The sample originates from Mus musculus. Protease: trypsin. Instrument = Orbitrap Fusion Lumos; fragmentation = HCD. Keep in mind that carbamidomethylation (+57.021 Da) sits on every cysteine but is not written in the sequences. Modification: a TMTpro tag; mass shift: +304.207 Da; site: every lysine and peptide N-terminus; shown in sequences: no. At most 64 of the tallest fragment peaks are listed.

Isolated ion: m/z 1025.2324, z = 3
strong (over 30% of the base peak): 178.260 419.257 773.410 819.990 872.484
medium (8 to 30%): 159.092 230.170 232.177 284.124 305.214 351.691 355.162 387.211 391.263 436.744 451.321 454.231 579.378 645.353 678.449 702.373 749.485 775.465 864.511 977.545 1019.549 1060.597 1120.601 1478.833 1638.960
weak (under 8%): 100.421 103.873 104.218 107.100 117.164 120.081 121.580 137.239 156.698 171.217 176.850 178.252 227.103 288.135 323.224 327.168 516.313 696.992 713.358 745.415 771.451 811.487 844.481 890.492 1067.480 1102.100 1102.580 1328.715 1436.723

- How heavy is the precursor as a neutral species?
  Take the m/z, subtract 1.00728, multiply what remains by 3, and you get 3072.675 Da.

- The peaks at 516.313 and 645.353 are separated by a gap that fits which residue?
  The spacing comes out at 129.040. That corresponds to glutamate (E), residue mass 129.043.

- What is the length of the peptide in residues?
  20 residues in total.

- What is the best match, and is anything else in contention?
  NPEGAVFTWEPSTGKDAVQK
Assignment confidence: 99%

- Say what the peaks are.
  [(419.257, "b1"), (773.410, "b5"), (819.990, "y10(2+)"), (872.484, "b6"), (451.321, "y1"), (305.214, "tag ion"), (1019.549, "b7"), (749.485, "y4"), (579.378, "y2"), (645.353, "b3"), (159.092, "immonium W"), (391.263, "a1"), (355.162, "internal-PEGA"), (1638.960, "y10"), (702.373, "b4"), (1120.601, "b8"), (284.124, "internal-PEG"), (864.511, "y5"), (678.449, "y3"), (977.545, "y12(2+)"), (454.231, "internal-PEGAV"), (775.465, "internal-PSTGK"), (745.415, "a5"), (890.492, "internal-PSTGKD"), (516.313, "b2"), (1102.580, "b8-H2O"), (288.135, "internal-TW"), (120.081, "immonium F"), (227.103, "internal-PE"), (844.481, "a6"), (771.451, "y9(2+)")]

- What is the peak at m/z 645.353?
  The ion observed at m/z 645.353 is b3. It represents the first 3 residues (NPE), charge 1+.

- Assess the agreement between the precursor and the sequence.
  With a calculated m/z of 1025.2307, the error comes to +1.7 ppm.

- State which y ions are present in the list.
  y1, y2, y3, y4, y5, y9, y10 and y12.

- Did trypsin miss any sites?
  No cut occurred after K15, so the count is 1.